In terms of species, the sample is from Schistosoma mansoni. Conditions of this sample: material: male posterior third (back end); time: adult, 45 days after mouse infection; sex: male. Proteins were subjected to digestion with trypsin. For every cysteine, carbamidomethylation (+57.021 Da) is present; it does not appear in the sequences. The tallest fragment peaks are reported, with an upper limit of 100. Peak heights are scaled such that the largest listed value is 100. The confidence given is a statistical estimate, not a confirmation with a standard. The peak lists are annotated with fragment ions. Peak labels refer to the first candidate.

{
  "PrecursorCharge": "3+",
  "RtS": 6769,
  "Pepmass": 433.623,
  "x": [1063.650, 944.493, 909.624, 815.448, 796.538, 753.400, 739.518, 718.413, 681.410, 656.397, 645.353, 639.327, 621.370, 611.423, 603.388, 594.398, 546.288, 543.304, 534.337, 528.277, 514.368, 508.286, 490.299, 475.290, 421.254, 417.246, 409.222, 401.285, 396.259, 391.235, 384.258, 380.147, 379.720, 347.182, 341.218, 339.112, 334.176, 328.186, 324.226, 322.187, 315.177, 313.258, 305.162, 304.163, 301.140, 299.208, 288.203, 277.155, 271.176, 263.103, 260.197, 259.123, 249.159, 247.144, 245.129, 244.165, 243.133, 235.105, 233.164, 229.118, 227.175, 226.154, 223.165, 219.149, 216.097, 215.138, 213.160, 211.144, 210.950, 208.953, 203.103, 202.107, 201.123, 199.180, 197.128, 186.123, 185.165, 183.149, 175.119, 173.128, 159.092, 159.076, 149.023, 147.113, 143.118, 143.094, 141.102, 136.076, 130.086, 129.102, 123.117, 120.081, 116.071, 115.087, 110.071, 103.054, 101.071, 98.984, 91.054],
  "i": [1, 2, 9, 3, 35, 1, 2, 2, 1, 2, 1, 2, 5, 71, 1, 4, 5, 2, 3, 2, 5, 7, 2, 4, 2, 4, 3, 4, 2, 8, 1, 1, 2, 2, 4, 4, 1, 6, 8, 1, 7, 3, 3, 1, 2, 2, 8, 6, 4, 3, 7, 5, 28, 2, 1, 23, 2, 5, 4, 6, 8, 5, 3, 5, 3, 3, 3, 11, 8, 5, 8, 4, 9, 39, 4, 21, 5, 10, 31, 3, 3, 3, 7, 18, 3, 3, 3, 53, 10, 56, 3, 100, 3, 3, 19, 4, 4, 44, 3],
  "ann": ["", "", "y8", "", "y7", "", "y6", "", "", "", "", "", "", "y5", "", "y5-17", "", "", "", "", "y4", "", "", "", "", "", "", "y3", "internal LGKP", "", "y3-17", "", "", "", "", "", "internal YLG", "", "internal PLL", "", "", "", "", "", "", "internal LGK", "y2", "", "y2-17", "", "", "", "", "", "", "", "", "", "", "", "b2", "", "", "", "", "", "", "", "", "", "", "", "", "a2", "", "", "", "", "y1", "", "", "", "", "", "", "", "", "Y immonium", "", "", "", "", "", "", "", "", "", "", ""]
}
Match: IIYLGKPLLLR (prob. 0.99)
Modifications: none | Formula: C64H111N15O13 | Theoretical neutral mass: 1297.8486 Da | Share of listed intensity explained: 33% | Bonds covered: 9 of 10 | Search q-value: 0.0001 | Order not fixed by the main ion series: none
Probable second peptide in the scan: FPLEGHIVSFR (3+), giving b2 245.129, y2 322.187, y3 409.222, y4 508.286, y5 621.370, y7 815.448, y8 944.493